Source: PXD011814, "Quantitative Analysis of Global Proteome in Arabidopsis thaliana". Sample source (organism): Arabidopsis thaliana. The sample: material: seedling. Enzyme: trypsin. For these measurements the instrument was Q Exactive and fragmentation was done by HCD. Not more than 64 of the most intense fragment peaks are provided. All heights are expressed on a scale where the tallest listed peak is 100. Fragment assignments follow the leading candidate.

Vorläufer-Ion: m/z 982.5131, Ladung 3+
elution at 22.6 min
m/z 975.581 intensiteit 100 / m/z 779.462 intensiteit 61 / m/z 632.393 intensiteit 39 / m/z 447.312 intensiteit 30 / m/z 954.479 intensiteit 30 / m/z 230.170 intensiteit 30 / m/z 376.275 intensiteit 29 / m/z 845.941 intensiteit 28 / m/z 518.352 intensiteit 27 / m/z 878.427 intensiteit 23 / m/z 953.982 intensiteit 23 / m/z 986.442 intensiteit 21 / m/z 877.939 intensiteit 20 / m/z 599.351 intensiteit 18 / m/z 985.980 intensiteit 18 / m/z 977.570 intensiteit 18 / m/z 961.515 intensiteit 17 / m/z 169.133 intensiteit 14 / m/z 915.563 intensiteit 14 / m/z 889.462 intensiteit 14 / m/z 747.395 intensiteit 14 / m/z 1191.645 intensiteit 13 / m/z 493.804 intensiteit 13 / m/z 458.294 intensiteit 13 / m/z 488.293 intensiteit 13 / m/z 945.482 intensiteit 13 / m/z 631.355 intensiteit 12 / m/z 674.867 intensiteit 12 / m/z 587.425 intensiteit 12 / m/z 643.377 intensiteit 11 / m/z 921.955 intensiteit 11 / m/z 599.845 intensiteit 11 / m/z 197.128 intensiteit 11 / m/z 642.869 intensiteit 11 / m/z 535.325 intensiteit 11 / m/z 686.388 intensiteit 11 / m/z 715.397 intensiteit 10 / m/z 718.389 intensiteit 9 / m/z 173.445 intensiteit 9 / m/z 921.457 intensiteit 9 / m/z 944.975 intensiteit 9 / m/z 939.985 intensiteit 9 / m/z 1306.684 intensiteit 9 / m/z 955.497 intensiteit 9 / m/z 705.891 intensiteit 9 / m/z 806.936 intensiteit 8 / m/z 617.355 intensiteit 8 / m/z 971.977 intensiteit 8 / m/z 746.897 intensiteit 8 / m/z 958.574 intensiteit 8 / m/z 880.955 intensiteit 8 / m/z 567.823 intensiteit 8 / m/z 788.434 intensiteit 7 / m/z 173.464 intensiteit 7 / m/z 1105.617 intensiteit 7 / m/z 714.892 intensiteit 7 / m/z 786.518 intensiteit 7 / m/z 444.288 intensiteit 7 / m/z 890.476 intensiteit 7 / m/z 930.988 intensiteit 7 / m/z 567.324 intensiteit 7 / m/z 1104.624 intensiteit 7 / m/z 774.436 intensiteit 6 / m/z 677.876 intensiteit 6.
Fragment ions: 376.275 = y_1 +K(+229.16), 447.312 = y_2 +A, 518.352 = y_3 +A, 632.393 = y_4 +N, 779.462 = y_5 +F, 975.581 = y_7 +PV, 488.293 = y_7++, 1104.624 = y_8 +E, 1191.645 = y_9 +S, 1306.684 = y_10 +D, 587.425 = b_1 +(+229.16)-K(+229.16), 786.518 = b_3 +AQ, 915.563 = b_4 +E, 493.804 = b_5++ +A, 567.324 = b_6++ +M(+15.99), 631.355 = b_7++ +Q, 674.867 = b_8++ +S, 718.389 = b_9++ +S, 746.897 = b_10++ +G, 877.939 = b_12++ +FD, 921.457 = b_13++ +S, 985.980 = b_14++ +E, 169.133 = internal PV-CO, 197.128 = internal PV, 230.170 = intact tag, 567.823 = b_6++ iso1, 747.395 = b_10++ iso1, 921.955 = b_13++ iso1
Best match: (+229.16)-K(+229.16)AQEAM(+15.99)QSSGFDSEPVFNAAK(+229.16)
Reliability: 99%
Modified residues: a TMT 6/10/11-plex tag on the N-terminus, a TMT 6/10/11-plex tag on K1, oxidation on M6 and a TMT 6/10/11-plex tag on K21 | Chemical formula: C120[13C]12H208N29[15N]3O41S | Calculated monoisotopic mass: 2944.5209 Da | Mass error: -1.2 ppm | Explained intensity: 56% | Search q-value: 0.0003 | Measured neutral mass: 2944.517 Da | Residues the ladder does not order: A2-Q3, P15-V16